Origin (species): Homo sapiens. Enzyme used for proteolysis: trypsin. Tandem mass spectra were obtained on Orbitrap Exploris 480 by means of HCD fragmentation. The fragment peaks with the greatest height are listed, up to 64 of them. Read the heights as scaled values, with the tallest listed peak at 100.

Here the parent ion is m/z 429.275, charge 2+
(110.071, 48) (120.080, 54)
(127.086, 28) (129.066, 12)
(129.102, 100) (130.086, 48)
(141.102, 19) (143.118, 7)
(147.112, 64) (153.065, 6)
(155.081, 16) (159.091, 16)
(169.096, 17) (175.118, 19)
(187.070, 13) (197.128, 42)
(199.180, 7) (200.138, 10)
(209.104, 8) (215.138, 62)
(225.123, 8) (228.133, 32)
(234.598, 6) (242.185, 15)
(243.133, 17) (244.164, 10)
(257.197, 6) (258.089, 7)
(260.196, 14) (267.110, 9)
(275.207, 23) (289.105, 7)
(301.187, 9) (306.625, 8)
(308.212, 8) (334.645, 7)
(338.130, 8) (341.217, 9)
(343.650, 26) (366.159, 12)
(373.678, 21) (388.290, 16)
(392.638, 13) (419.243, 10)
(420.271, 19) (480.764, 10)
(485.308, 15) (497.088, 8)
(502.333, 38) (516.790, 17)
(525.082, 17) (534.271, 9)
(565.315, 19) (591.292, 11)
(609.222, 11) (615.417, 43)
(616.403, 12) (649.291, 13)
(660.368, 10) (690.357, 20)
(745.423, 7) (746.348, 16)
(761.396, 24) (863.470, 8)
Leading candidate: ELLNLKK
Estimated probability: 95%
Mods: none
Elemental formula: C39H72N10O11
Calculated mass: 856.5382 Da
Share of listed intensity explained: 39%
Neutral mass: 856.535 Da
Stretches of unproven order: E1-L2
Peak identities: 147.11 -> y1; 275.21 -> y2; 388.29 -> y3; 502.33 -> y4; 615.42 -> y5; 308.21 -> y5++; 243.13 -> b2; 129.10 -> y1-H2O; 130.09 -> y1-NH3; 257.20 -> y2-H2O; 485.31 -> y4-NH3; 225.12 -> b2-H2O; 215.14 -> a2; 420.27 -> p-H2O++; 341.22 -> int(LLN)